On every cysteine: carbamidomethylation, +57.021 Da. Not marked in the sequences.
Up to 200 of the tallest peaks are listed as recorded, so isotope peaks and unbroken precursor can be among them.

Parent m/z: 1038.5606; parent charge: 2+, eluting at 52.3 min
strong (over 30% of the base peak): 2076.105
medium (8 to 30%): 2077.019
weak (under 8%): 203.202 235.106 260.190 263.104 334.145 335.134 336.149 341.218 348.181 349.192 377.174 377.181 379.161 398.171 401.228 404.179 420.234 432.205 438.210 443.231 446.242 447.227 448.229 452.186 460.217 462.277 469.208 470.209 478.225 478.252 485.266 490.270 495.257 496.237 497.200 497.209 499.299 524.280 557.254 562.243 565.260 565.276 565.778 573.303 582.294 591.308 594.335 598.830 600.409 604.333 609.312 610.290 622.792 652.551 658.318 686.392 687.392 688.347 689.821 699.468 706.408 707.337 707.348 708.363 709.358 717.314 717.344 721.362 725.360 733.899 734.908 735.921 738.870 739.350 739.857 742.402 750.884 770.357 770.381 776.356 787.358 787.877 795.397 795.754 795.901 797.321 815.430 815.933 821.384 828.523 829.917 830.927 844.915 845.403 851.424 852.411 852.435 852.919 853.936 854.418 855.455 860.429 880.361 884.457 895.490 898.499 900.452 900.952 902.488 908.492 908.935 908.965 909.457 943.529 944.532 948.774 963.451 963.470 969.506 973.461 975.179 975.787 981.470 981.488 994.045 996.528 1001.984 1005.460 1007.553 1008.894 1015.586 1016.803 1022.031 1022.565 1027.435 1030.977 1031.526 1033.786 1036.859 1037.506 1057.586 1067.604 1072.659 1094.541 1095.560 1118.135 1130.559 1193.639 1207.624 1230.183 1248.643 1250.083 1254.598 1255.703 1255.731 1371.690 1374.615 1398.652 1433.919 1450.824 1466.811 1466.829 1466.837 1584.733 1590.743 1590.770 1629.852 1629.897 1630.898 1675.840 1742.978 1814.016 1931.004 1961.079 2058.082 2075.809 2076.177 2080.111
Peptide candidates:
* N(deam)FAIYPNPSKDEVNILLK: 0.90
PTMs: deamidation on N1; Chemical formula: C96H150N22O29; Intensity explained: 70%; Cleavages seen: 13 of 17; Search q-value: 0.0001
Assigned peaks:
600.41  y5
828.52  y7
1255.73  y11
1466.83  y13
1629.90  y14
1742.98  y15
1814.02  y16
1961.08  y17
263.10  b2
334.15  b3
447.23  b4
610.29  b5
707.35  b6
821.38  b7
1005.46  b9
1590.74  b14
852.41  b15^2
908.97  b16^2
898.50  y16-H2O^2
787.36  b14-NH3^2
900.45  b16-NH3^2
235.11  a2
582.29  a5
2076.11  precursor
448.23  b4 isotope
852.92  b15^2 isotope
900.95  b16-NH3^2 isotope
1630.90  y14 isotope

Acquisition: The material is from Chryseobacterium nematophagum. Sample details: material: culture supernatant (secreted proteins); genotype: wild type; time: overnight culture; extract: TCA precipitation. Digestion protease: trypsin. Spectrometer: timsTOF HT.